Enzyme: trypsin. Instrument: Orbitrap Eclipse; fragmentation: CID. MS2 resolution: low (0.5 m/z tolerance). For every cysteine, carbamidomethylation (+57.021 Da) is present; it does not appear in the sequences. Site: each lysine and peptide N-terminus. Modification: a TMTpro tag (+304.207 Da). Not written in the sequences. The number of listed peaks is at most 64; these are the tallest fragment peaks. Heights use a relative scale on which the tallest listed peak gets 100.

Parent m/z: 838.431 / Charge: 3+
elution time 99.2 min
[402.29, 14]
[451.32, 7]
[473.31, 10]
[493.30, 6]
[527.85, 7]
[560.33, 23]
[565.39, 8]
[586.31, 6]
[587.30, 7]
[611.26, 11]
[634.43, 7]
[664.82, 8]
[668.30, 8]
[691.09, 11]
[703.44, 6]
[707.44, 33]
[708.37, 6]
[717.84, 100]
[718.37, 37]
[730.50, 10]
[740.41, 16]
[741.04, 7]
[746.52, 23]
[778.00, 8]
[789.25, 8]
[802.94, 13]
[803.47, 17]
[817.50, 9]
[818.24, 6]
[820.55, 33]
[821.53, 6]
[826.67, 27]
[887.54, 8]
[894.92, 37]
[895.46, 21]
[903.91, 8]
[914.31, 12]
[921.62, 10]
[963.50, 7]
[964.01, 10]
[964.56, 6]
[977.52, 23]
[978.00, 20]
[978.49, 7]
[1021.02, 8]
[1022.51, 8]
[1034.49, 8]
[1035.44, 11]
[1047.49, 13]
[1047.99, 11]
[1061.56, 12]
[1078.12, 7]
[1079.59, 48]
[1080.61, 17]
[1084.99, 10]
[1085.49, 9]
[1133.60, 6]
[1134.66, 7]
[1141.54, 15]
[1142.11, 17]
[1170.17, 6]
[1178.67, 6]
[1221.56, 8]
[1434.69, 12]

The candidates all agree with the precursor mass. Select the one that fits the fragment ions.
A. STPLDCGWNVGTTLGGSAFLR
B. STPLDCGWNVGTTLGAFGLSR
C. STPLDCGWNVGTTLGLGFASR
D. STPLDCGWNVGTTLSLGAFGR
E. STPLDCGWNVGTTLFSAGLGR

Answer: E, STPLDCGWNVGTTLFSAGLGR. b and y ions matched to peaks: 14 for A, 14 for B, 14 for C, 14 for D and 17 for E.

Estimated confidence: confident
What each peak is: 402.29 y4 | 473.31 y5 | 493.30 b2 | 560.33 y6 | 611.26 b8++ | 668.30 b9++ | 703.44 b4 | 707.44 y7 | 708.37 y7 M+1 | 717.84 b10++ | 746.52 b11++ | 803.47 y8-NH3 | 820.55 y8 | 821.53 y8 M+1 | 894.92 b14-H2O++ | 903.91 b14++ | 921.62 y9 | 977.52 b15++ | 1021.02 b16++ | 1022.51 y10 | 1035.44 b7 | 1047.49 b17-H2O++ | 1061.56 y20++ or y11-H2O | 1079.59 y11 | 1080.61 y11 M+1 | 1084.99 b18++ | 1141.54 b19++ | 1170.17 b20++ | 1178.67 y12 | 1221.56 b8 | 1434.69 b10